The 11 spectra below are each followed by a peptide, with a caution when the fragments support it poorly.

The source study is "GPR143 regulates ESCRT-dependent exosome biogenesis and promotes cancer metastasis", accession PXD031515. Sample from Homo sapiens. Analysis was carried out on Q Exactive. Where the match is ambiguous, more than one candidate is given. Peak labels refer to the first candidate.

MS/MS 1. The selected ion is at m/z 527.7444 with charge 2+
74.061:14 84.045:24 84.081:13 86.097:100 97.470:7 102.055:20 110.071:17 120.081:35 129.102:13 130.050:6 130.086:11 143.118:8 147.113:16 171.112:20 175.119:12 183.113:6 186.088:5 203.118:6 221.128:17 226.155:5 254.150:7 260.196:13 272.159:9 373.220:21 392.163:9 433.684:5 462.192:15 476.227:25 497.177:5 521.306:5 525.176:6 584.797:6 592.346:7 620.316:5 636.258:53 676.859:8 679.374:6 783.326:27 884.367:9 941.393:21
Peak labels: no ion series assigned
Possible identities: no peptide assigned

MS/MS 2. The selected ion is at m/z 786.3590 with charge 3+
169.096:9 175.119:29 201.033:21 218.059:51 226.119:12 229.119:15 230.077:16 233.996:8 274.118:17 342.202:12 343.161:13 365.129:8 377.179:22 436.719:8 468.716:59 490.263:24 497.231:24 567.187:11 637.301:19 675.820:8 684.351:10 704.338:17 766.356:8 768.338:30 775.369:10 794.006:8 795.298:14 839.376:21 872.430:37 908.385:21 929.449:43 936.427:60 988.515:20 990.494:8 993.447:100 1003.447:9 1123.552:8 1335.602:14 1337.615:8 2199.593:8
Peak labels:
- y(1) +R, 175.119
- y(3) +SD, 377.179
- y(4) +L, 490.263
- y(5) +M(ox), 637.301
- y(6) +M, 768.338
- y(7) +A, 839.376
- y(8) +P, 936.427
- y(8)^2+, 468.716
- y(9) +G, 993.447
- y(9)^2+, 497.231
- y(12) +DNL, 1335.602
- b(2) +GC(cam), 218.059
- b(3) +F, 365.129
- b(5) +SD, 567.187
- b(7) +LD, 795.298
- b(8) +L, 908.385
- y(6)-CH4SO, 704.338
- y(7)-CH4SO, 775.369
- y(8)-CH4SO, 872.430
- y(8)-CH4SO^2+, 436.719
- y(9)-CH4SO, 929.449
- b(9)-H2O, 1003.447
- int. PA, 169.096
- int. GPA, 226.119
- int. DL, 229.119
- int. DN, 230.077
- int. LDL, 342.202
- int. IDN, 343.161
Possible identities:
1. GC(cam)FSDLDLIDNLGPAMM(ox)LSDR picked at isotope +1 (high)

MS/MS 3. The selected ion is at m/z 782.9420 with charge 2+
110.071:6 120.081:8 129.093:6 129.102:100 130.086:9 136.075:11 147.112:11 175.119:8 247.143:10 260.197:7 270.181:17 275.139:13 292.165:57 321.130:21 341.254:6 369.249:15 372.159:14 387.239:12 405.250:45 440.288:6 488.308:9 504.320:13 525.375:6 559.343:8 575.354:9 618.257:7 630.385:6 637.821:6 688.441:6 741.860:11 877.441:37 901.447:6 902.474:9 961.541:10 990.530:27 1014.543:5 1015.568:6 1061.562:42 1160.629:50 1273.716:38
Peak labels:
- y(1) +K, 147.112
- y(2) +L, 260.197
- y(4) +DI, 488.308
- y(5) +A, 559.343
- y(6) +A, 630.385
- y(8) +SC(cam), 877.441
- y(9) +I, 990.530
- y(10) +A, 1061.562
- y(11) +V, 1160.629
- y(12) +I, 1273.716
- b(2) +YK, 292.165
- b(3) +I, 405.250
- b(4) +V, 504.320
- b(5) +A, 575.354
- b(6) +I, 688.441
- y(1)-H2O, 129.102
- y(1)-NH3, 130.086
- b(2)-NH3, 275.139
- b(3)-H2O, 387.239
- int. KIV, 341.254
- imm Y, 136.075
Possible identities:
1. YKIVAISC(cam)AADILK (high)

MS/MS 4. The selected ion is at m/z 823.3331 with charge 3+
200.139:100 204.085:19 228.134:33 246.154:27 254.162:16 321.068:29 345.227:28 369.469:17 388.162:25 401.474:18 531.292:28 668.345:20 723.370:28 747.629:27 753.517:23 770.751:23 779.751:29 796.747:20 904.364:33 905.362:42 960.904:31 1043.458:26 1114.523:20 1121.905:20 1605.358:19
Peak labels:
- y(2) +AR, 246.154
- y(3) +V, 345.227
- y(5) +AD, 531.292
- y(6) +H, 668.345
- y(9) +SC(cam)Q, 1043.458
- y(10) +A, 1114.523
- y(15)^2+, 904.364
- y(16)^2+ +L, 960.904
- y(18)^3+ +C(cam)C(cam), 747.629
- b(2) +NL, 228.134
- b(3) +C(cam), 388.162
- a(2), 200.139
- int. C(cam)C(cam), 321.068
Possible identities:
1. NLC(cam)C(cam)LC(cam)EQM(ox)EASC(cam)QHADVAR (high)

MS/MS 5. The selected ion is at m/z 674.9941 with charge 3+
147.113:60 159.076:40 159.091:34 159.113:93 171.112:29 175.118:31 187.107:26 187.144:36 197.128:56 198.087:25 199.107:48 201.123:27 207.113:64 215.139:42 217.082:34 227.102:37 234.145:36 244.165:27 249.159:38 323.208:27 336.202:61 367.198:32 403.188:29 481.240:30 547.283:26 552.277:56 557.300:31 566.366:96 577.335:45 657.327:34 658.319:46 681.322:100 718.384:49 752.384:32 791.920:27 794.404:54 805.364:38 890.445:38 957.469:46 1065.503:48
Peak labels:
- y(1) +K, 147.113
- y(3) +YG, 367.198
- y(4) +N, 481.240
- y(5) +A, 552.277
- y(6) +E, 681.322
- y(7) +I, 794.404
- y(8) +Y, 957.469
- b(3) +VHV, 336.202
- b(9), 1065.503
- y(2)-NH3, 187.107
- b(7)-H2O, 805.364
- b(7)-H2O^2+, 403.188
Possible identities:
1. VHVPC(cam)ETLEYIEANYGK picked at isotope +1 (high)

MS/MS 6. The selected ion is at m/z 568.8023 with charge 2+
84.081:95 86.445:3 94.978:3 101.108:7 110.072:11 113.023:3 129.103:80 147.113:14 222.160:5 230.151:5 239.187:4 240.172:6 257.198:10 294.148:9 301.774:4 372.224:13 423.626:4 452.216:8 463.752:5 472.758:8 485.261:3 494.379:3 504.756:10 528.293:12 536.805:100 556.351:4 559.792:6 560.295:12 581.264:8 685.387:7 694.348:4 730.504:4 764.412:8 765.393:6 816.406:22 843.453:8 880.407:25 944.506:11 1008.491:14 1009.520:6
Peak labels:
- y(1) +K, 147.113
- y(2) +M(ox), 294.148
- y(4) +SA, 452.216
- y(5) +E, 581.264
- y(6) +L, 694.348
- y(7) +A, 765.393
- y(8) +D, 880.407
- y(9) +K, 1008.491
- y(9)^2+, 504.756
- b(2) +KK, 257.198
- b(3) +D, 372.224
- b(5) +AL, 556.351
- b(6) +E, 685.387
- b(8) +SA, 843.453
- y(1)-H2O, 129.103
- y(2)-CH4SO, 230.151
- y(8)-CH4SO, 816.406
- y(9)-CH4SO, 944.506
- y(9)-CH4SO^2+, 472.758
- b(2)-H2O, 239.187
- b(2)-NH3, 240.172
- a(1), 101.108
- precursor-CH4SO^2+, 536.805
- precursor-H2O^2+, 559.792
- precursor-NH3^2+, 560.295
- imm K-NH3, 84.081
Possible identities:
1. KKDALESAM(ox)K (high)

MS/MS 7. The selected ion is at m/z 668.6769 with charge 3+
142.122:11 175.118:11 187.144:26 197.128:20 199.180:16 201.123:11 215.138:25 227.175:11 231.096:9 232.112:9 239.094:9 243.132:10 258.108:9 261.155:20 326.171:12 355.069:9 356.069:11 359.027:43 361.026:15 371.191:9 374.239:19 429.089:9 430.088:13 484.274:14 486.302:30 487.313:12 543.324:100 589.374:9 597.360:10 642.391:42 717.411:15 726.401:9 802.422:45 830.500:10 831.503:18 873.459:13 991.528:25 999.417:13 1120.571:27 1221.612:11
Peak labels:
- y(1) +R, 175.118
- y(4) +PTL, 486.302
- y(5) +G, 543.324
- y(6) +V, 642.391
- y(7) +C(cam), 802.422
- y(8) +A, 873.459
- b(2) +IL, 227.175
- b(4) +QE, 484.274
- b(5) +I, 597.360
- b(6) +E, 726.401
- a(2), 199.180
- int. TL-CO, 187.144
- int. TL-H2O, 197.128
- int. TL, 215.138
- int. EI, 243.132
- int. QE, 258.108
- int. LQE, 371.191
- y(4) isotope, 487.313
Possible identities:
1. ILQEIESTDTAC(cam)VGPTLR picked at isotope +1 (high)

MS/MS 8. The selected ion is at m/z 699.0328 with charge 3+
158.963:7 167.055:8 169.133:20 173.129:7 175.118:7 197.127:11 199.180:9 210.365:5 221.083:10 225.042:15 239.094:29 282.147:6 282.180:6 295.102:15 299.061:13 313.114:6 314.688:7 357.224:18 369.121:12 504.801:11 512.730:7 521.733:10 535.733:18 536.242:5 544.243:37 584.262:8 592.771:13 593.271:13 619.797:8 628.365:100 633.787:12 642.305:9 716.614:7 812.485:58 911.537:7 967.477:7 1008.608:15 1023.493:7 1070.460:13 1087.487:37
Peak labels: no ion series assigned
Possible identities: no reliable match

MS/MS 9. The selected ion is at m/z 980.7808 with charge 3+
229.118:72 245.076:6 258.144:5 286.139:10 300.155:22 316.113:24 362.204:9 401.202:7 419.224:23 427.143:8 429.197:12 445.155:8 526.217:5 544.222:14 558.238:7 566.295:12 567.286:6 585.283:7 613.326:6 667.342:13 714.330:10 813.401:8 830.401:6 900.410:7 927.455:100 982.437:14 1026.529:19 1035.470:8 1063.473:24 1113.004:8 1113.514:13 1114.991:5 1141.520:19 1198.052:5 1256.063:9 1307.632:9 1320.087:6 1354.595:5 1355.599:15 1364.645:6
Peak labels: no ion series assigned
Possible identities: no confident match

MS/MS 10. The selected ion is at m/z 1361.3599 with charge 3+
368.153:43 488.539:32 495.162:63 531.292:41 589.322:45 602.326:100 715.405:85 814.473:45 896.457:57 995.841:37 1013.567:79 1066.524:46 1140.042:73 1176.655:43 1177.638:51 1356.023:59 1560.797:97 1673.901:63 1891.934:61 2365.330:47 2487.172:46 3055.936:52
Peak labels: no ion series assigned
Possible identities: no peptide assigned

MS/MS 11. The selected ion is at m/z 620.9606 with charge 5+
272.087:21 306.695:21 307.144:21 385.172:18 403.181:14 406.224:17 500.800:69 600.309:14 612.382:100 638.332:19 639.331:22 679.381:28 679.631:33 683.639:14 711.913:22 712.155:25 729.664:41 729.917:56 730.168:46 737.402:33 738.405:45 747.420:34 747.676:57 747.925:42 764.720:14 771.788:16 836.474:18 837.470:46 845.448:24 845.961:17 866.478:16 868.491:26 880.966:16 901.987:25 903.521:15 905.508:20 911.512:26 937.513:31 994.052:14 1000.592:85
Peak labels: no ion series assigned
Possible identities: no peptide assigned